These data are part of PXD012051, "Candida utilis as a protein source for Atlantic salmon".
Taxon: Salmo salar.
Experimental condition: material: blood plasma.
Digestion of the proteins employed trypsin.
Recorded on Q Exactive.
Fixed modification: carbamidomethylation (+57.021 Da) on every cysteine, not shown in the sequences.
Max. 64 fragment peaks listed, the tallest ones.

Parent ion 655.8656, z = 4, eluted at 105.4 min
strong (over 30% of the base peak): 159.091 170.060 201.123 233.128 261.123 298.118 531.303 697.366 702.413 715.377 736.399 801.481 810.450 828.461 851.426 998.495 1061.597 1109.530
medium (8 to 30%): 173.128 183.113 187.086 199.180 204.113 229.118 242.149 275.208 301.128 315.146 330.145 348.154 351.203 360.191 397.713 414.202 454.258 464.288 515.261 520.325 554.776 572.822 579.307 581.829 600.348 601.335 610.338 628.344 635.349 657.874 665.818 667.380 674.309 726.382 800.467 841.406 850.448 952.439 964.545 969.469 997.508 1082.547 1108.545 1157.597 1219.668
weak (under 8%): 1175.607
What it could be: {"LTYHISLPYSILGTPYVENAIKK": 0.99}
Modified residues: none
Formula: C124H194N28O34
Calculated monoisotopic mass: 2619.4312 Da
Error: +0.8 ppm
Intensity explained: 60%
Bond coverage: 12 of 22
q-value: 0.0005
Observed mass: 2619.433 Da
Stretches of unproven order: L1-H4, P8-S10, E18-I21
Fragment ions: y_2 at 275.208, y_6 at 702.413, y_7 at 801.481, y_8 at 964.545, y_9 at 1061.597, y_9^2 at 531.303, y_10^2 at 581.829, y_11 at 1219.668, y_11^2 at 610.338, b_4 at 515.261, b_5 at 628.344, b_6 at 715.377, b_7 at 828.461, b_10 at 1175.607, y_10-18^2 at 572.822, y_11-18^2 at 601.335, y_12-18^2 at 657.874, b_3-18 at 360.191, b_6-18 at 697.366, b_7-18 at 810.450, b_8-18^2 at 454.258, b_10-18 at 1157.597, b_10-18^2 at 579.307, a_5 at 600.348, a_7 at 800.467, IS-28 internal at 173.128, IS-18 internal at 183.113, IS internal at 201.123, VE internal at 229.118, PY-28 internal at 233.128, PY internal at 261.123, YH internal at 301.128, PYS-18 internal at 330.145, PYS internal at 348.154, PYVENA internal at 674.309
Probably co-isolated: WQFNTDVVFR (2+), giving b_2 at 315.146, y_4 at 520.325, y_5 at 635.349, y_6 at 736.399, y_8 at 997.508